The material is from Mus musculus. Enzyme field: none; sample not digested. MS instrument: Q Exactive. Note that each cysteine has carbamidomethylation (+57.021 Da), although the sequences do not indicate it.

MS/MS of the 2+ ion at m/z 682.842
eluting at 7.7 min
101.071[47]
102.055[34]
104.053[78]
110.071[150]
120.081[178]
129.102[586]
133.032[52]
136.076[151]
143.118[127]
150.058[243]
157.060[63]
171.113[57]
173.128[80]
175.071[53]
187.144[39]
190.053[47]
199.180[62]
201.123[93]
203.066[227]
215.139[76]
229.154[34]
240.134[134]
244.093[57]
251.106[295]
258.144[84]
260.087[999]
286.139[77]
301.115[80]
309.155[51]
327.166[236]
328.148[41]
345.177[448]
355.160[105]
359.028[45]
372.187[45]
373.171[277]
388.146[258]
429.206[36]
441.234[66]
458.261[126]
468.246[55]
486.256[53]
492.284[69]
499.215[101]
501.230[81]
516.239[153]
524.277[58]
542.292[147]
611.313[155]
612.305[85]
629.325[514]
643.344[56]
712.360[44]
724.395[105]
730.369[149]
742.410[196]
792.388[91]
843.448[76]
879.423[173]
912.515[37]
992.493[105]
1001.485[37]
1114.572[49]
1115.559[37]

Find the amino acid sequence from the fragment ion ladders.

The precursor ion (m/z 682.842, charge 2+) has a neutral mass of 1363.669 Da.

y series | from C-terminus | start H2O + H+ (19.018):
y1 150.058: +131.040 = M
y2 251.106: +101.048 = T
y4 492.284: +241.178 = a gap that may be K + L/I (this step gives no order)
y(n) 792.388: +300.104 = a gap that may be H + Y, or N + W (this step gives no order)
y(n) 879.423: +87.035 = S
From the last y ion up to MH+: 485.25 = an unread stretch

b series (read from the N-terminus; start 1.007, a proton):
b2 203.066: +202.059 = a gap that may be A + M, or D + S (this step gives no order)
b3 260.087: +57.021 = G
b4 373.171: +113.084 = L/I
b5 486.256: +113.085 = L/I
b(n) 1001.485: +515.229 = an unread stretch
b(n) 1114.572: +113.087 = L/I
Between the last b ion and the whole peptide (MH+ - H2O): 232.09 = a gap that may be M + T (this step gives no order)

b 1001.485 plus y 492.284 differs from the neutral mass plus two protons by 128.09 = K

Together the steps give [202.059]GLLS[300.104]KLTM, with each open stretch written as its mass. Leu and Ile weigh the same, so both are written L.

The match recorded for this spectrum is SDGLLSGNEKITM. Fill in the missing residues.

202.059 = SD (calculated 202.059)
300.104 = GNE (calculated 300.107)
Peptide mass: 1363.665 Da (calculated).

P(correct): 99%
Ion assignments: y1 (150.06), y2 (251.11), y4 (492.28), y7 (792.39), y8 (879.42), b2 (203.07), b3 (260.09), b4 (373.17), b5 (486.26), b10 (1001.49), b11 (1114.57), b4-H2O (355.16), b5-H2O (468.25), a2 (175.07), a4 (345.18), a5 (458.26), LSG-H2O internal (240.13), LSG internal (258.14), DGL internal (286.14), GNE internal (301.12), NEK internal (372.19), SGNE internal (388.15), GNEK internal (429.21), imm E (102.06), imm M (104.05)